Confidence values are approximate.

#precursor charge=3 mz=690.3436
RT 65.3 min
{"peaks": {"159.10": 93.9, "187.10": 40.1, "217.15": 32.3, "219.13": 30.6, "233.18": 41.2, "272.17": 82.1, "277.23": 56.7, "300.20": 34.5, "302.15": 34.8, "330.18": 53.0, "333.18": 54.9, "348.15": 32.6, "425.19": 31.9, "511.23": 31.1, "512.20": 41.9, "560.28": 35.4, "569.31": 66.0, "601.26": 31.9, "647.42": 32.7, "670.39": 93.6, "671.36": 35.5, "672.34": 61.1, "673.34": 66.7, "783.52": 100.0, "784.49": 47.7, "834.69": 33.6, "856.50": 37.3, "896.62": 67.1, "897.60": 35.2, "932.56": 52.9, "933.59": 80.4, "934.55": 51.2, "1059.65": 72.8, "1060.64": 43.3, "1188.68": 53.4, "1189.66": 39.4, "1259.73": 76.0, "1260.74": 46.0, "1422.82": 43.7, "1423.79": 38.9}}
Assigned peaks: 512.20 is y4 | 569.31 is y5 | 670.39 is y6 | 783.52 is y7 | 896.62 is y8 | 1059.65 is y9 | 1188.68 is y10 | 1259.73 is y11 | 1422.82 is y12 | 300.20 is b2 | 647.42 is b5 | 272.17 is a2 | 159.10 is imm(W) | 671.36 is y6 M+1 | 784.49 is y7 M+1 | 897.60 is y8 M+1 | 1060.64 is y9 M+1 | 1189.66 is y10 M+1 | 1260.74 is y11 M+1 | 1423.79 is y12 M+1
Best hit: IWDTMYAEYLLTGHEVK [very strong, 99%]
Calculated mass: 2067.9976 Da
Precursor error: +5.5 ppm
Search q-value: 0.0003
Protein: DNA-directed DNA polymerase (Tb11.02.0770, Q386I5)
Position in protein: 634-650
Taxon: Trypanosoma brucei
Neutral mass: 2068.009 Da
Stretches of unproven order: I1-W2, D3-M5, H14-K17

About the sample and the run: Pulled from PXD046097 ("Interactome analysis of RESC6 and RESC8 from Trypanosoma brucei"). Source species: Trypanosoma brucei. Sample details: strain: procyclic form 29-13; material: mitochondrial extract; extract: streptavidin pulldown of biotinylated proteins; genotype: RESC6-TurboID, RESC14 RNAi. Digestion of the proteins employed trypsin. Fragmentation: HCD; instrument: Orbitrap Fusion Lumos. Expect fragment mass errors of up to 0.5 m/z.